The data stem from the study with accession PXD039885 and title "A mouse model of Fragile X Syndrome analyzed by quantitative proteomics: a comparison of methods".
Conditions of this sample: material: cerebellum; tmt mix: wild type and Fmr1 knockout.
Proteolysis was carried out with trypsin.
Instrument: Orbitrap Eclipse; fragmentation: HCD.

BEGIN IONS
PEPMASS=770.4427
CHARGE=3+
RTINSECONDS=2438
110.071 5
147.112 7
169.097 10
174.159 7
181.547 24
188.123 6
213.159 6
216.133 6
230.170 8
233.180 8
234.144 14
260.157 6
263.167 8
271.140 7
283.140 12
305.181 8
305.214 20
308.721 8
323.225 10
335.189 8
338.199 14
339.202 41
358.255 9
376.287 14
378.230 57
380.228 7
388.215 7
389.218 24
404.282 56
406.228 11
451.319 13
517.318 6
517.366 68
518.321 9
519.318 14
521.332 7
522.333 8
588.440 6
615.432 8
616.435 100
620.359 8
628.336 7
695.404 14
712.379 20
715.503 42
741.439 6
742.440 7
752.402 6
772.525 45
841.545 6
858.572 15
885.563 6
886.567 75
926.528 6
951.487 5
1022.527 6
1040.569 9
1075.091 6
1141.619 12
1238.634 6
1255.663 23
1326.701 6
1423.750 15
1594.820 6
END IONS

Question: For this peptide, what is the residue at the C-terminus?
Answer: Lysine, symbol K.

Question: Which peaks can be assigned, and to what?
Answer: y1 = 451.319; y6 = 926.528; y7 = 1040.569; y8 = 1141.619; y9 = 1255.663; y9++ = 628.336; y10 = 1326.701; y11 = 1423.750; y11++ = 712.379; y13 = 1594.820; b1 = 404.282; b2 = 517.366; b3 = 616.435; b4 = 715.503; b5 = 772.525; b6 = 886.567; y9-NH3 = 1238.634; a1 = 376.287; a3 = 588.440; a6 = 858.572; internal-PA = 169.097; internal-IV = 213.159; internal-VGN = 271.140; internal-NPA = 283.140; intact tag = 305.214

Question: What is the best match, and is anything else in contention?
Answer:
* [TMTpro]-VIVVGNPANTNCLTASK[TMTpro] (0.99)

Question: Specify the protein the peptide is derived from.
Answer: Malate dehydrogenase, cytoplasmic (Mdh1, P14152), residues 126 to 142.

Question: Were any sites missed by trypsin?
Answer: None present.

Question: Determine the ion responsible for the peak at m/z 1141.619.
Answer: You are looking at y8 at m/z 1141.619, which corresponds to the last 8 residues (TNCLTASK), charge 1+.

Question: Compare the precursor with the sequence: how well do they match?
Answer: Computed m/z 770.4429, giving -0.3 ppm error.